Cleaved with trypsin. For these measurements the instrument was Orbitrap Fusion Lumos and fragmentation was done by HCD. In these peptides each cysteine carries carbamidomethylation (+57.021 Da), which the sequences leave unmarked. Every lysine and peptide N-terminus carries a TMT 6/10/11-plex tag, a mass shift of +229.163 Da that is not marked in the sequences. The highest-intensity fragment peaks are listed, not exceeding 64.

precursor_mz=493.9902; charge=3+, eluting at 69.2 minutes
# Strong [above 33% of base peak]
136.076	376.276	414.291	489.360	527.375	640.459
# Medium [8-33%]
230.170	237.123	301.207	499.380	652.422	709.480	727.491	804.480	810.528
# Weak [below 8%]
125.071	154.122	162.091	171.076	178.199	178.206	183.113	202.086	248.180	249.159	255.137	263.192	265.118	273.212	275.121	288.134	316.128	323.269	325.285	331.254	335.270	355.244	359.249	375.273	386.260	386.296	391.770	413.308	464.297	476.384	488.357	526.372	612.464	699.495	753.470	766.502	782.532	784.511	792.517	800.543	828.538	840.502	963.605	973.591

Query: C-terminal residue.
K = lysine.

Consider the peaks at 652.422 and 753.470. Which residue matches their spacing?
Between the peaks lies a gap of 101.048, matching threonine (T), for which the residue mass is 101.048.

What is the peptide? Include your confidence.
ALLLSTYIK
Conf.: 99%

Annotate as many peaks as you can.
Y immonium: 136.076
intact tag: 230.170
TY-CO internal: 237.123
TY internal: 265.118
a1: 273.212
b1: 301.207
y1-NH3: 359.249
y1: 376.276
a2: 386.296
b2: 414.291
y2: 489.360
a3: 499.380
b3: 527.375
a4: 612.464
b4: 640.459
y3: 652.422
a5: 699.495
b5-H2O: 709.480
b5: 727.491
y4: 753.470
a6: 800.543
b6-H2O: 810.528
b6: 828.538
y5: 840.502
b7-H2O: 973.591